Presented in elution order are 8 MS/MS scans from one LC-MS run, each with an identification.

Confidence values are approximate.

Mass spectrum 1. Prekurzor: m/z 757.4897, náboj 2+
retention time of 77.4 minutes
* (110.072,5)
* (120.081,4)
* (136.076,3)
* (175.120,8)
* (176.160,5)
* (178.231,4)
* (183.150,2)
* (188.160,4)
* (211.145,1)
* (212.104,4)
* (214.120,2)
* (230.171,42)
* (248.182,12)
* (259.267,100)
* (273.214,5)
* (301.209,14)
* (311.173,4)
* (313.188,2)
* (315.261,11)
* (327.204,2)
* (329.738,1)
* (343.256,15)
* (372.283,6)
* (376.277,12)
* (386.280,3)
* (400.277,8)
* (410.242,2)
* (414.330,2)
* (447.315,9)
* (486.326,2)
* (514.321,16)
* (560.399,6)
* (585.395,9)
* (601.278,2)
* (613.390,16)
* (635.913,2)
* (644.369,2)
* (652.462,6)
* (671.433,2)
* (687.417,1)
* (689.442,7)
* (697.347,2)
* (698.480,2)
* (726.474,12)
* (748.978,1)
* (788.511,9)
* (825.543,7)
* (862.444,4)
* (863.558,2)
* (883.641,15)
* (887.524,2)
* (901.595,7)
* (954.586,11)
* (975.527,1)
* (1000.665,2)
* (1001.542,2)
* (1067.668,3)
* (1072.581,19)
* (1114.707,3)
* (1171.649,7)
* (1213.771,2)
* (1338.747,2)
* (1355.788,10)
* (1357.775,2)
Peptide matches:
1) [+229.1629]-AVNVIVEIAK[+229.1629] | 0.99
Precursor error: +0.2 ppm
Intensity explained: 44%
Neutral mass: 1512.965 Da
Matched peaks:
376.277: y1
447.315: y2
560.399: y3
689.442: y4
788.511: y5
901.595: y6
1000.665: y7
1114.707: y8
1213.771: y9
301.209: b1
400.277: b2
514.321: b3
613.390: b4
726.474: b5
825.543: b6
954.586: b7
1067.668: b8
671.433: y4-H2O
273.214: a1
372.283: a2
486.326: a3
585.395: a4
698.480: a5
748.978: precursor-NH3^2
313.188: VNV internal
327.204: NVI internal
230.171: intact tag

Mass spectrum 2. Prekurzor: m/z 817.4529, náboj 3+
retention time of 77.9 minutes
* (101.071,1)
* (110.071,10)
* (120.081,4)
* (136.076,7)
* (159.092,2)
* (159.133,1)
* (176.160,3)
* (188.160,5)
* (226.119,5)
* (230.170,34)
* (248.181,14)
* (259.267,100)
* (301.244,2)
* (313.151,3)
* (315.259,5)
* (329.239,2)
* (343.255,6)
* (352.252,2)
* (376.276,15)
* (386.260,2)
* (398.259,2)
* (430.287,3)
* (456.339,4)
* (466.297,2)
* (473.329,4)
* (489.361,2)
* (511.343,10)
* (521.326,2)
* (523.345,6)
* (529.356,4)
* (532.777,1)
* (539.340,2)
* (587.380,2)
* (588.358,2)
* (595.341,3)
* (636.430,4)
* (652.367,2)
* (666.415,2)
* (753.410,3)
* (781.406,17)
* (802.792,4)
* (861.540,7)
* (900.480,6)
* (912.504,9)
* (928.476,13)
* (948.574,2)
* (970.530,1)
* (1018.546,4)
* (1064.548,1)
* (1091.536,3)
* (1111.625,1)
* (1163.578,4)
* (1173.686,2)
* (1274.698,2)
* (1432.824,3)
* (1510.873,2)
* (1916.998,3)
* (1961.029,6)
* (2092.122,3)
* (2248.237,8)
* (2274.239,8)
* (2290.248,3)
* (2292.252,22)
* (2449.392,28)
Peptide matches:
1) [+229.1629]-LIMGTSADYK[+229.1629]PFEYK[+229.1629] | 0.90
Precursor error: -6.8 ppm
Intensity explained: 22%
Neutral mass: 2449.337 Da
Matched peaks:
376.276: y1
539.340: y2
912.504: y5
1432.824: y7
343.255: b1
456.339: b2
587.380: b3
1018.546: b8
521.326: y2-H2O
315.259: a1
120.081: Imm-F
136.076: Imm-Y
230.170: intact tag

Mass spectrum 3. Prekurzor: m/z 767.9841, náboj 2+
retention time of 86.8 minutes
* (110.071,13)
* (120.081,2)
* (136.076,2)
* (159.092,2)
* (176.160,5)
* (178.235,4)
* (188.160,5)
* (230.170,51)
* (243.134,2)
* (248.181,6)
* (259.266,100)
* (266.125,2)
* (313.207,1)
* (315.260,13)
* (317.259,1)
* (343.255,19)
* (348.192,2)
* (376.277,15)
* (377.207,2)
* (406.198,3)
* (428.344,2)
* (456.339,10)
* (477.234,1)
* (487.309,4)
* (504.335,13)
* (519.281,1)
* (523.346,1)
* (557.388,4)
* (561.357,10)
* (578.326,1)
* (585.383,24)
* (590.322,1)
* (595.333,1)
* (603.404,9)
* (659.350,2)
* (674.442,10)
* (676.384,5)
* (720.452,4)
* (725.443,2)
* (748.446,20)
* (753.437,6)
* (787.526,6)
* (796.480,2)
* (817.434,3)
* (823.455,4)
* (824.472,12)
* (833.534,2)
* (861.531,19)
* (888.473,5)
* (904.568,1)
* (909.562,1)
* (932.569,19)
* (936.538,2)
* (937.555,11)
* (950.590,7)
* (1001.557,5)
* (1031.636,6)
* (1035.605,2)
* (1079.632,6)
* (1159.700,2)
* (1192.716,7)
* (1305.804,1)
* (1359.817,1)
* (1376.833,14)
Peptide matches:
1) [+229.1629]-ILEYLAVQK[+229.1629] | 0.99
Precursor error: +0.0 ppm
Intensity explained: 54%
Neutral mass: 1533.954 Da
Matched peaks:
376.277: y1
504.335: y2
603.404: y3
674.442: y4
787.526: y5
950.590: y6
1079.632: y7
1192.716: y8
343.255: b1
456.339: b2
585.383: b3
748.446: b4
861.531: b5
932.569: b6
1031.636: b7
1159.700: b8
487.309: y2-NH3
315.260: a1
428.344: a2
557.388: a3
720.452: a4
833.534: a5
904.568: a6
243.134: LE internal
348.192: YLA internal
406.198: LEY internal
477.234: EYLA internal
519.281: LEYL internal
136.076: Imm-Y
230.170: intact tag

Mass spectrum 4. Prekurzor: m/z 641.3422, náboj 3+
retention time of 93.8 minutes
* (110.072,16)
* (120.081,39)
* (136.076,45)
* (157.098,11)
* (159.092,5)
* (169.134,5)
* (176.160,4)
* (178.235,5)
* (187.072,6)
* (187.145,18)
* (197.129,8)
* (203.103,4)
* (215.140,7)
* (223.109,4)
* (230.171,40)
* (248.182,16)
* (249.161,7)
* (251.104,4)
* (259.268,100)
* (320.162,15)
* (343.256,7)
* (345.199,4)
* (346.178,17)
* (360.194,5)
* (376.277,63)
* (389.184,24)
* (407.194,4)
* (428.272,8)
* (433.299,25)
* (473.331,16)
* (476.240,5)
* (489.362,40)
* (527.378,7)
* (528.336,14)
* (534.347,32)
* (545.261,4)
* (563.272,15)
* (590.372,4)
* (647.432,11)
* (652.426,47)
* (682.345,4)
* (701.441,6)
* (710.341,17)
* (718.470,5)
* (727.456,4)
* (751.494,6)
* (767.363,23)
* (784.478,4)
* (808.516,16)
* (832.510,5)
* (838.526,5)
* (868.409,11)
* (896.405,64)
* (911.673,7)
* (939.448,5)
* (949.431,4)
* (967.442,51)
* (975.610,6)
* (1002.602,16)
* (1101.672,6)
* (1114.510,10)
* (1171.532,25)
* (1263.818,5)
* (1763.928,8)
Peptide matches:
1) [+229.1629]-DMSFGEAFGVYIK[+229.1629] | 0.99
Precursor error: -0.7 ppm
Intensity explained: 56%
Neutral mass: 1921.005 Da
Matched peaks:
376.277: y1
489.362: y2
652.426: y3
751.494: y4
808.516: y5
345.199: b1
476.240: b2
563.272: b3
710.341: b4
767.363: b5
896.405: b6
967.442: b7
1114.510: b8
1171.532: b9
545.261: b3-H2O
949.431: b7-H2O
682.345: a4
868.409: a6
939.448: a7
157.098: GV internal
187.072: GE internal
320.162: GVY internal
120.081: Imm-F
136.076: Imm-Y
230.171: intact tag

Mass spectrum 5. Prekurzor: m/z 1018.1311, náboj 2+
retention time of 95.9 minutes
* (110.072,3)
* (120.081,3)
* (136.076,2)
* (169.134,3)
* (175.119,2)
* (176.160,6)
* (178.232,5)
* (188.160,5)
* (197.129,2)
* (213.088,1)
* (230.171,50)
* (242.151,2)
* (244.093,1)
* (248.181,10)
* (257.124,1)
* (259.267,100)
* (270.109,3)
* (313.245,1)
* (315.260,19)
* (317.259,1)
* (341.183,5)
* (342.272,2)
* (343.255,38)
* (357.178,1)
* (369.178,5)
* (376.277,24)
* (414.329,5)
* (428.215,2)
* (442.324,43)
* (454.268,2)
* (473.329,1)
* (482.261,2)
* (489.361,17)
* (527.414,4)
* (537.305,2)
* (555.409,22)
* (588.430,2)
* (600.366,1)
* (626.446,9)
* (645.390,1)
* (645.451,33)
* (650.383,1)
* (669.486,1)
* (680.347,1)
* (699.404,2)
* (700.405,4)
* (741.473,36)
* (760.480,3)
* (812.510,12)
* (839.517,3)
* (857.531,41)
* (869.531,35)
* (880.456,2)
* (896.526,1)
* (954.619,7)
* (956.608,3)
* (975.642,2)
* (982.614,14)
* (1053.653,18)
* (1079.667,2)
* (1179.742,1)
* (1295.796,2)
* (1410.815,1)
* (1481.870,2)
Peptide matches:
1) [+229.1629]-IVIADAGLPVPDGVLK[+229.1629] | 0.99
Precursor error: -0.9 ppm
Intensity explained: 73%
Neutral mass: 2034.248 Da
Matched peaks:
376.277: y1
489.361: y2
588.430: y3
645.451: y4
760.480: y5
857.531: y6
956.608: y7
1053.653: y8
343.255: b1
442.324: b2
555.409: b3
626.446: b4
741.473: b5
812.510: b6
869.531: b7
982.614: b8
1079.667: b9
839.517: y6-H2O
315.260: a1
414.329: a2
527.414: a3
954.619: a8
169.134: PV-CO internal
197.129: PV internal
213.088: PD internal
242.151: AGL internal
244.093: DAG internal
270.109: PDG internal
357.178: DAGL internal
369.178: VPDG internal
482.261: PDGVL internal
230.171: intact tag

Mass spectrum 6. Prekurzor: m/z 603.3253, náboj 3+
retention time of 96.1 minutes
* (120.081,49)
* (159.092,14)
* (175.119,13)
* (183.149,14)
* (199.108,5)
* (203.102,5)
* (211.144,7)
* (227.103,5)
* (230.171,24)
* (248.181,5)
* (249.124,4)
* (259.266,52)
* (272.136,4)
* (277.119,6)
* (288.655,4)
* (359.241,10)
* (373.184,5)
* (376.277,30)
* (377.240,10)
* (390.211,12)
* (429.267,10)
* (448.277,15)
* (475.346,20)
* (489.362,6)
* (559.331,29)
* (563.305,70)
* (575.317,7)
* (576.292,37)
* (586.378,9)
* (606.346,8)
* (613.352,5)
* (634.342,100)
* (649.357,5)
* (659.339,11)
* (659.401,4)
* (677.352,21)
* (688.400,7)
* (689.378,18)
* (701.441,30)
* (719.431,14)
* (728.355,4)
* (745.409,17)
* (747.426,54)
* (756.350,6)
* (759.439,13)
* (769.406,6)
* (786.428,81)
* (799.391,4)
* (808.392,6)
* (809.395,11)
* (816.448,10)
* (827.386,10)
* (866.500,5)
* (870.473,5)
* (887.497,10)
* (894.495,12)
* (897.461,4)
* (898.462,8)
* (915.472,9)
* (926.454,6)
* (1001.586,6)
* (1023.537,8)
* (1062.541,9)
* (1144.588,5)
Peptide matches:
1) [+229.1629]-AQM[+15.9949]TMIQAITDALR | 0.90
Precursor error: +0.3 ppm
Intensity explained: 15%
Neutral mass: 1806.954 Da
Matched peaks:
175.119: y1
359.241: y3
575.317: y5
688.400: y6
759.439: y7
887.497: y8
429.267: b2
677.352: b4
808.392: b5
870.473: y8-NH3
613.352: b4-CH4SO
659.339: b4-H2O
649.357: a4
230.171: intact tag

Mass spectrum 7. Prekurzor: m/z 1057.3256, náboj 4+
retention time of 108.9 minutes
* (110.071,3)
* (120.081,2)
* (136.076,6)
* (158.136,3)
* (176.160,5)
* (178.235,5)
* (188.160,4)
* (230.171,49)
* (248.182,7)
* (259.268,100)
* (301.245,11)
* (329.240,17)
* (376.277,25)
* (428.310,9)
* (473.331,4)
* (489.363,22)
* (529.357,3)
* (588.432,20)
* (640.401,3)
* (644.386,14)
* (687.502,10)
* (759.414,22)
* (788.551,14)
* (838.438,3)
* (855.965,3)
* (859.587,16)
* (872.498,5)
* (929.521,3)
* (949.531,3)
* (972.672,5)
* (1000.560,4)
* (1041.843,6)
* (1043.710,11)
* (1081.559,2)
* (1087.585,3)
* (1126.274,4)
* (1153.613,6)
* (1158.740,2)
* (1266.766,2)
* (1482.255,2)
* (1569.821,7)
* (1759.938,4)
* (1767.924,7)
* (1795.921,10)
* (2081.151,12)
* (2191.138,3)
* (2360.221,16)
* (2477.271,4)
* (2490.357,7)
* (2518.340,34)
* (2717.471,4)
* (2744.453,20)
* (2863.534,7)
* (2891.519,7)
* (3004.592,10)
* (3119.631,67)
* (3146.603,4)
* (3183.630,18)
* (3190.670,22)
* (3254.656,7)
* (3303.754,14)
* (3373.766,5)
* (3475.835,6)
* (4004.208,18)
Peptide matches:
1) [+229.1629]-VVTDDIGASYYRPEM[+15.9949]PNAK[+229.1629]PEFIDALATVVLK[+229.1629] | 0.90
Precursor error: -5.2 ppm
Intensity explained: 67%
Neutral mass: 4225.273 Da
Matched peaks:
376.277: y1
489.363: y2
588.432: y3
687.502: y4
788.551: y5
859.587: y6
972.672: y7
1043.710: y8
1158.740: y9
329.240: b1
428.310: b2
529.357: b3
644.386: b4
759.414: b5
872.498: b6
929.521: b7
1000.560: b8
1087.585: b9
1569.821: b12
1795.921: b14
3183.630: b24
3254.656: b25
2518.340: b19-CH4SO
2744.453: b21-CH4SO
2891.519: b22-CH4SO
3004.592: b23-CH4SO
3119.631: b24-CH4SO
3190.670: b25-CH4SO
3303.754: b26-CH4SO
3475.835: b28-CH4SO
301.245: a1
1767.924: a14
640.401: PNAK[+229.1629] internal
120.081: Imm-F
136.076: Imm-Y
230.171: intact tag

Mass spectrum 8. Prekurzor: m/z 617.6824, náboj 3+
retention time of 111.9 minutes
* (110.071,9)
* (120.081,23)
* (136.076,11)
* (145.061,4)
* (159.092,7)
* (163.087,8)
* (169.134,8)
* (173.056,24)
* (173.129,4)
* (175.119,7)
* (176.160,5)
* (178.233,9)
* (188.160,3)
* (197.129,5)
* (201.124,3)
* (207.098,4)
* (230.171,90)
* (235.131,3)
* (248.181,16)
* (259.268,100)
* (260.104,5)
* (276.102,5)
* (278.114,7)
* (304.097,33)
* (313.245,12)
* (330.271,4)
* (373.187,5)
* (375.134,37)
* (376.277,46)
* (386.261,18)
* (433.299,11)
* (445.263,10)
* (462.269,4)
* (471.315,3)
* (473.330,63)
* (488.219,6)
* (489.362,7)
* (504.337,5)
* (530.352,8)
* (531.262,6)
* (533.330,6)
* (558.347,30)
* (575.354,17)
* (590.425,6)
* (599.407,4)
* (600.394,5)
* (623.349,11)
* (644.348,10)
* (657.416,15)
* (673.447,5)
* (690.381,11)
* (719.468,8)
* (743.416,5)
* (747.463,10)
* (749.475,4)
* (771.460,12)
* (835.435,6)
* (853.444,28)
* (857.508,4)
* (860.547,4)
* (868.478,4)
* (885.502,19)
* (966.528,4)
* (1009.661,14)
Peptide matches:
1) [+229.1629]-TNLVNNIYDLVSTR | 0.90
Precursor error: +8.3 ppm
Intensity explained: 32%
Neutral mass: 1850.025 Da
Matched peaks:
175.119: y1
462.269: y4
575.354: y5
690.381: y6
853.444: y7
966.528: y8
445.263: b2
558.347: b3
657.416: b4
771.460: b5
885.502: b6
835.435: y7-H2O
868.478: b6-NH3
530.352: a3
857.508: a6
136.076: Imm-Y
230.171: intact tag

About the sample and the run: The sample material stems from Bacillus subtilis PY79. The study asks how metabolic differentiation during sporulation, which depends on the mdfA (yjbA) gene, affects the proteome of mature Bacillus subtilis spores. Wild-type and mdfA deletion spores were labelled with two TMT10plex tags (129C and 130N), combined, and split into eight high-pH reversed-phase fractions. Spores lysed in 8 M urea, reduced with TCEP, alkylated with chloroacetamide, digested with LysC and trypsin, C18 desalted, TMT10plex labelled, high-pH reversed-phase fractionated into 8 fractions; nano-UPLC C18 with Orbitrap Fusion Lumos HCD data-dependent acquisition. Sample details: strain: PY79; material: mature spores; extract: high pH reversed-phase peptide fraction; fraction: 6. Enzyme used for proteolysis: trypsin.